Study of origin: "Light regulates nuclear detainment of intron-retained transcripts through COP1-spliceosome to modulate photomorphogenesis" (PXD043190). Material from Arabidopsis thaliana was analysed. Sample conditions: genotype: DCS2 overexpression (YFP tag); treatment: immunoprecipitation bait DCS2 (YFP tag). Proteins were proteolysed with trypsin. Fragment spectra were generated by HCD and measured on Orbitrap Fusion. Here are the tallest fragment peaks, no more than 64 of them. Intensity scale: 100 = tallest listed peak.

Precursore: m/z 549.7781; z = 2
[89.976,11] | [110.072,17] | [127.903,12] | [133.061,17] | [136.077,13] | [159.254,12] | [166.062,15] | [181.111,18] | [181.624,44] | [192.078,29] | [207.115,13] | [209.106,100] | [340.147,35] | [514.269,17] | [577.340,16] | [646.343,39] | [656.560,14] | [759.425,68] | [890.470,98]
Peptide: AHMIWVGER (toss-up, 50%); alternatively AHMLWVGER (toss-up, 50%)
Leucine and isoleucine cannot be told apart here.
Observed mass: 1097.542 Da
Labelled peaks, assuming the first:
- 110.072: imm H
- 181.111: a2
- 209.106: b2
- 340.147: b3
- 514.269: y8^2+
- 646.343: y5
- 759.425: y6
- 890.470: y7